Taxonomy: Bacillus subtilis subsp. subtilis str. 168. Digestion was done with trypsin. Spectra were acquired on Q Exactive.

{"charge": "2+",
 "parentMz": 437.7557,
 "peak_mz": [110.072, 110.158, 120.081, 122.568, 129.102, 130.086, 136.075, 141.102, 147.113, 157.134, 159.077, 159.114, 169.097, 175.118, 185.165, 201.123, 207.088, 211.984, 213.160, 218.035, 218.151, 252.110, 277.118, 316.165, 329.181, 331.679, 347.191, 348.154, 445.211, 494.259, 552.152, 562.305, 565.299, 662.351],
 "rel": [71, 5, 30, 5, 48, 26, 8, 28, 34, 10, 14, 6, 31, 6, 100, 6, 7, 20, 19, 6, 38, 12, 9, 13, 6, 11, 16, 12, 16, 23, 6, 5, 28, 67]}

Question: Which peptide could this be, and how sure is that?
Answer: VLPAFEAK
Probability correct: 0.99

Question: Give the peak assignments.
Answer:
185.165	a2
662.351	y6
129.102	y1-H2O
218.151	y2
147.113	y1
169.097	int. PA
120.081	immonium F
565.299	y5
141.102	int. PA-CO
130.086	y1-NH3
494.259	y4
213.160	b2
347.191	y3
445.211	int. PAFE
316.165	int. PAF
348.154	int. AFE
331.679	y6(2+)
277.118	int. FE
329.181	y3-H2O
201.123	y2-NH3

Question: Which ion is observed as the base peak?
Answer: m/z 185.165, ion a2, the first 2 residues (VL), charge 1+, minus CO.